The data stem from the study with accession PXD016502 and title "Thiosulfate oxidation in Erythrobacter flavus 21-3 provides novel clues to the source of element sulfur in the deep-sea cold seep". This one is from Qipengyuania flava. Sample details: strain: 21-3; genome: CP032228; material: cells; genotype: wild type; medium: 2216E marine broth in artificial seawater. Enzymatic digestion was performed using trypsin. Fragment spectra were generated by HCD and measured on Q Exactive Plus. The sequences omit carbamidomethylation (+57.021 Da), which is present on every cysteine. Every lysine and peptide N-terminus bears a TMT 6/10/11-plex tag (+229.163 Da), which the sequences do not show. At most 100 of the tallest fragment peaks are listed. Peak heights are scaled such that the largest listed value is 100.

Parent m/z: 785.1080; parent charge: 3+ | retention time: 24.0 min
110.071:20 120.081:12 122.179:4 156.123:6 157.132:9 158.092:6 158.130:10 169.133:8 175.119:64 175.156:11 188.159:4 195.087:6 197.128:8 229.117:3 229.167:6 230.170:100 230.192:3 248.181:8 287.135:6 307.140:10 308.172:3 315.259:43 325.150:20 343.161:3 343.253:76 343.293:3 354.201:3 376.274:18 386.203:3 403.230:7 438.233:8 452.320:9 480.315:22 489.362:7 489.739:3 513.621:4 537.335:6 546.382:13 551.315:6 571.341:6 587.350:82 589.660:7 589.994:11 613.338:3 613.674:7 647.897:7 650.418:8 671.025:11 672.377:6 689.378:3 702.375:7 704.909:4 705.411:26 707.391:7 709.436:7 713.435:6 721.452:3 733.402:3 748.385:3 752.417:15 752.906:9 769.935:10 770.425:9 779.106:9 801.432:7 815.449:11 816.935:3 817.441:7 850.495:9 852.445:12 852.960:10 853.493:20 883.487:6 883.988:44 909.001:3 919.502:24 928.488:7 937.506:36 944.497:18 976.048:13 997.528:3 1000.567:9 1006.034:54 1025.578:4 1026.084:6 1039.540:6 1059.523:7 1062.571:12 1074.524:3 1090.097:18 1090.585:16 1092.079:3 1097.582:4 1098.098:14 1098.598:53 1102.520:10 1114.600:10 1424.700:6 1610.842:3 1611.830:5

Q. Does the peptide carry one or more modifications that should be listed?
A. No, none to report.

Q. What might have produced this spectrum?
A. {"IHGLAESKDELDAIVER": "99%"}

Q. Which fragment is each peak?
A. 230.17 = tag ion, 587.35 = y5, 343.25 = b1, 175.12 = y1, 1006.03 = y16++, 883.99 = b12++, 315.26 = a1, 937.51 = y15++, 705.41 = b9++, 919.50 = b13++, 480.32 = b2, 110.07 = imm(H), 944.50 = y8, 1090.10 = b16++, 752.42 = y11++, 976.05 = b14++, 852.45 = y13++, 815.45 = y7, 671.03 = y16+++, 769.94 = b10++, 779.11 = precursor-H2O+++, 452.32 = a2, 850.50 = b6, 650.42 = b4, 1059.52 = y9, 403.23 = y3, 928.49 = y15-H2O++, 702.38 = y6, 647.90 = b8++, 195.09 = internal HG, 537.34 = b3, 158.09 = y1-NH3, 1026.08 = b15++ iso1, 287.14 = y2-NH3, 1025.58 = b15++, 721.45 = b5, 997.53 = y16-NH3++, 386.20 = y3-NH3, 909.00 = y14++, 308.17 = internal HGL, 816.94 = y12++, 229.12 = internal LD